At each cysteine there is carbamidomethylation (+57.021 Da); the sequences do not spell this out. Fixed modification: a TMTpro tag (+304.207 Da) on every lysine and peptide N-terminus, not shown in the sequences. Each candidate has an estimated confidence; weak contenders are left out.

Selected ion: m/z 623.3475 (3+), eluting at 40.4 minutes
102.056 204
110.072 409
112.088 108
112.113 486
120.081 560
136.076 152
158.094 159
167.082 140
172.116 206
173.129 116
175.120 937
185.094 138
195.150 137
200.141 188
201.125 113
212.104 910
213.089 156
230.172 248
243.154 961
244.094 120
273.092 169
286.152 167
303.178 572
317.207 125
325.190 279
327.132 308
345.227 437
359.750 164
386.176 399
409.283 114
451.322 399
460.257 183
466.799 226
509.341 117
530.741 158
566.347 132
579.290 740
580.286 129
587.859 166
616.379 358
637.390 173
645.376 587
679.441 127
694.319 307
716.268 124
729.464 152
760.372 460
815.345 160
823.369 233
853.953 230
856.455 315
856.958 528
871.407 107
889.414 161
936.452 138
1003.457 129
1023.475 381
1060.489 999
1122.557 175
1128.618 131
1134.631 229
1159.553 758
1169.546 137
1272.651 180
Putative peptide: RATIVSLEDFEQR (99%)
Error: +4.4 ppm; Cleavages seen: 9 of 12; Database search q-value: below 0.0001; Organism: Mus musculus; Order not fixed by the main ion series: R1-T3, F10-E11
Peak assignments: 102.056 is imm. E; 112.088 is imm. R-NH3; 120.081 is imm. F; 158.094 is y1-NH3+; 175.120 is y1+; 286.152 is y2-NH3+; 303.178 is y2+; 317.207 is b3++; 466.799 is b6++; 579.290 is y4+; 587.859 is b8++; 616.379 is b3-NH3+; 645.376 is b9++; 694.319 is y5+; 729.464 is b4-NH3+; 823.369 is y6+; 936.452 is y7+; 1023.475 is y8+; 1122.557 is y9+

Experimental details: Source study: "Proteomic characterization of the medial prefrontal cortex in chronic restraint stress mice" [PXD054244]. The sample analysed here came from Mus musculus. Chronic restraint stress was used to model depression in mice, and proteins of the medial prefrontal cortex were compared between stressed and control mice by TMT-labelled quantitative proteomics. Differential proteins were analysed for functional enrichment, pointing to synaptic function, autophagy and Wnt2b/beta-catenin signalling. Sample conditions: material: medial prefrontal cortex. Proteolysis: trypsin. Acquired on Orbitrap Fusion Lumos.